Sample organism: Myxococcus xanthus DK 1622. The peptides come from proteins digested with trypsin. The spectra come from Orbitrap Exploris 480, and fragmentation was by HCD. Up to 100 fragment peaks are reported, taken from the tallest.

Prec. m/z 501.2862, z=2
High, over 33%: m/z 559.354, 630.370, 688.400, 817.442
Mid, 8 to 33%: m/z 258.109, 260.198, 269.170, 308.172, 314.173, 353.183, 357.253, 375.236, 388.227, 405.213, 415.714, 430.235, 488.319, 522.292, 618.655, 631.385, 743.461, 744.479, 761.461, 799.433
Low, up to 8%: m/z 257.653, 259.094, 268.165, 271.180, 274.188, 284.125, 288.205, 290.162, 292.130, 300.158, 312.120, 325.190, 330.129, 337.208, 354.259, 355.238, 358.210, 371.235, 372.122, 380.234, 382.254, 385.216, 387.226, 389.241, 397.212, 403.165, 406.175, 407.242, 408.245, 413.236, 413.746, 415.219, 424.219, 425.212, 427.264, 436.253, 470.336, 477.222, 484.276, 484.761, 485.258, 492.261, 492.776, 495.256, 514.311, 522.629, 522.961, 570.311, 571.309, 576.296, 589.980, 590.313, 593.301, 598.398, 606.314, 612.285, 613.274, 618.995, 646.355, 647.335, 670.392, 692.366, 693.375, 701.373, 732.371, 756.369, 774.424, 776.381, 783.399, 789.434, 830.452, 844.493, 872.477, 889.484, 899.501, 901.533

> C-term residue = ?
Residue: arginine (R).

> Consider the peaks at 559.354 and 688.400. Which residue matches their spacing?
Observed 129.046, residue mass 129.043, matched to glutamate (E).

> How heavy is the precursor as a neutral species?
Neutral mass: 1000.558 Da; formula: (m/z − 1.00728) × 2.

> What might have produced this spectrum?
ALEEALTVR - 99%

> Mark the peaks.
274.188 y2 +VR, 375.236 y3 +T, 488.319 y4 +L, 559.354 y5 +A, 688.400 y6 +E, 817.442 y7 +E, 314.173 b3 +ALE, 358.210 y3-NH3, 271.180 y5-H2O 2+, 670.392 y6-H2O, 799.433 y7-H2O, 492.776 precursor-NH3 2+, 312.120 internal EEA-H2O, 330.129 internal EEA, 415.219 internal EALT

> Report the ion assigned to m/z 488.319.
m/z 488.319 represents y4, namely the last 4 residues (LTVR), charge 1+.

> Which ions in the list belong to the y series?
y2, y3, y4, y5, y6 and y7.

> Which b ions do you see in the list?
b3.

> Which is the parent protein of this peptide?
DNA-binding reponse regulator HsfA (hsfA, Q1D1F9), residues 134 to 142.